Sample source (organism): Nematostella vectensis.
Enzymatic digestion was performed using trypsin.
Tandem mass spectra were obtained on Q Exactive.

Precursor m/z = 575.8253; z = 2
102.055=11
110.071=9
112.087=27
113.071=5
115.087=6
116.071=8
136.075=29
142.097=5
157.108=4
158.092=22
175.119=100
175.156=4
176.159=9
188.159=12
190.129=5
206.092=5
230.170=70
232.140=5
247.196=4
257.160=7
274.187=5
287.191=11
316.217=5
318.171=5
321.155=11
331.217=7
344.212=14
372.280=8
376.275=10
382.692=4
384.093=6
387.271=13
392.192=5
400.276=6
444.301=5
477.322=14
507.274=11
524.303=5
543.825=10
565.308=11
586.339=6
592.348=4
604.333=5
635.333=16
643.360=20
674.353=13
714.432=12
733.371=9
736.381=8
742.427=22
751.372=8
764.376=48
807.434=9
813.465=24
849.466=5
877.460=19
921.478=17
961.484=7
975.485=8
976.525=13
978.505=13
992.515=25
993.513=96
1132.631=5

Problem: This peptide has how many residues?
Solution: A total of 9 residues.

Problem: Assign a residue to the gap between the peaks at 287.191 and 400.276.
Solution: The two peaks differ by 113.085; this matches leucine or isoleucine (L/I), residue mass 113.084.

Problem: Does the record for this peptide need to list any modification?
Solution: Yes. Reportable: a TMT 6/10/11-plex tag on the N-terminus.

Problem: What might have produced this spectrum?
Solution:
- (+229.16)-GIGEGVAYR | 95%

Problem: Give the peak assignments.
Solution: y(1)+ = 175.119, tag ion = 230.170, imm. Y = 136.075, imm. R-NH3 = 112.087, b(7)+ = 813.465, b(6)+ = 742.427, y(1)-NH3+ = 158.092, b(5)+ = 643.360, b(8)+ = 976.525, a(6)+ = 714.432, y(5)+ = 565.308, imm. E = 102.055, b(1)+ = 287.191, y(2)-NH3+ = 321.155, y(7)+ = 751.372, a(2)+ = 372.280, b(4)+ = 586.339, b(2)+ = 400.276, y(3)-NH3+ = 392.192, y(1)-H2O+ = 157.108

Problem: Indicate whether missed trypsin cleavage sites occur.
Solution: No missed cleavages.